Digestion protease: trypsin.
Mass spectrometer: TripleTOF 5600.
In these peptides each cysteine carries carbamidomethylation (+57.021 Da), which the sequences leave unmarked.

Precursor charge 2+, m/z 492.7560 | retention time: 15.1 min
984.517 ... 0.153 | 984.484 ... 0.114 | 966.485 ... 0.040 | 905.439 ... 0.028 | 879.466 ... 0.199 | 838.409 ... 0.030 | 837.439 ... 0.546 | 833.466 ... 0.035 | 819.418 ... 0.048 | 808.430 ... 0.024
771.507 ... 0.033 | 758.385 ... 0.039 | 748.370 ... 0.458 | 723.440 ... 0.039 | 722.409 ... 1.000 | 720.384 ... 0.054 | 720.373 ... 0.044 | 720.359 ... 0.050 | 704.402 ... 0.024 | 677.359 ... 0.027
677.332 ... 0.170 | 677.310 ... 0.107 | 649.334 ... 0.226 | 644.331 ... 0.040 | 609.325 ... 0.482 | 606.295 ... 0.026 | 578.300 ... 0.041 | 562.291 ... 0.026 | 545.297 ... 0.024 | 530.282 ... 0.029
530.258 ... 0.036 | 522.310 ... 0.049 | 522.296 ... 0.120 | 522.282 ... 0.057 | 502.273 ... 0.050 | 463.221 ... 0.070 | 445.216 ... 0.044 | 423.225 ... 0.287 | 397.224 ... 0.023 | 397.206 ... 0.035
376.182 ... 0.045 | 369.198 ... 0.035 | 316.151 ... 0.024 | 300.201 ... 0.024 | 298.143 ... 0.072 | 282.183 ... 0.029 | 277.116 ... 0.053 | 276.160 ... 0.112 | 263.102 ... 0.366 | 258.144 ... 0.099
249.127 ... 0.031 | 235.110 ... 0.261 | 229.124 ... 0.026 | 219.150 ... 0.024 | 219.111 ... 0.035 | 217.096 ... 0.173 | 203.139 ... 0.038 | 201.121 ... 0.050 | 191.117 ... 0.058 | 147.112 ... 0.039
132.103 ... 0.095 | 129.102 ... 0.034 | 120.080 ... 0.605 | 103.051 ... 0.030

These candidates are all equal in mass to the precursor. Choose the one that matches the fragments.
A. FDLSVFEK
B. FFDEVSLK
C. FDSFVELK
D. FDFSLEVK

A fits best. For the b and y ions, the match counts are 12 for A, 3 for B, 5 for C and 5 for D.

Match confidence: 0.99
Annotation: imm F (120.08), y1-H2O (129.10), y1 (147.11), a2 (235.11), y2-H2O (258.14), b2 (263.10), y2 (276.16), internal DLS-H2O (298.14), internal DLS (316.15), b3 (376.18), y3 (423.23), b4-H2O (445.22), b4 (463.22), y4 (522.30), b5 (562.29), y5 (609.33), y6-H2O (704.40), y6 (722.41), y7-H2O (819.42), y7 (837.44), b7 (838.41)